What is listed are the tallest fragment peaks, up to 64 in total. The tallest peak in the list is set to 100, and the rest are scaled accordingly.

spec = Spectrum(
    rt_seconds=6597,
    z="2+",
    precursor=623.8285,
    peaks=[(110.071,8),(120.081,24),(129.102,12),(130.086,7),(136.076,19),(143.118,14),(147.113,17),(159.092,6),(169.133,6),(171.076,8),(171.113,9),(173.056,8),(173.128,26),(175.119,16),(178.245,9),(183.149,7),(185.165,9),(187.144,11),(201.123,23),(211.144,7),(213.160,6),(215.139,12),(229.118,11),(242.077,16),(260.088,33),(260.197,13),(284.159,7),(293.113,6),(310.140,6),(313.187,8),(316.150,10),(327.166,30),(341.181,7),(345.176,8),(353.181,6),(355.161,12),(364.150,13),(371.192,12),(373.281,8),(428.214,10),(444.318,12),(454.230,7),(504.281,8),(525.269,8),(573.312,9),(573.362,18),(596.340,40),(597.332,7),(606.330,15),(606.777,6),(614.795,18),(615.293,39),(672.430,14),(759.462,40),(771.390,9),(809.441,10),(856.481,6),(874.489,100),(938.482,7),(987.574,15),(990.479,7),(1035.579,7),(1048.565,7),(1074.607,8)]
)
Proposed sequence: GDSLDSVEALIK
Estimated confidence: about even
Next best: GDSLDSVEALLK (about even)
Fragment annotation, taking the likeliest candidate:
129.102	y1-H2O
130.086	y1-NH3
147.113	y1
173.056	b2
242.077	b3-H2O
260.088	b3
260.197	y2
316.150	internal DSL
355.161	b4-H2O
373.281	y3
444.318	y4
573.362	y5
672.430	y6
759.462	y7
856.481	y8-H2O
874.489	y8
987.574	y9
1074.607	y10

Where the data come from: Taxon: Homo sapiens. The sample: material: intervertebral disc; extract: 4M guanidine hydrochloride extract, tryptic peptides; fraction: high pH reversed-phase fraction 2. Proteins were cut into peptides with trypsin. Run on Orbitrap Fusion Lumos, fragmented with HCD.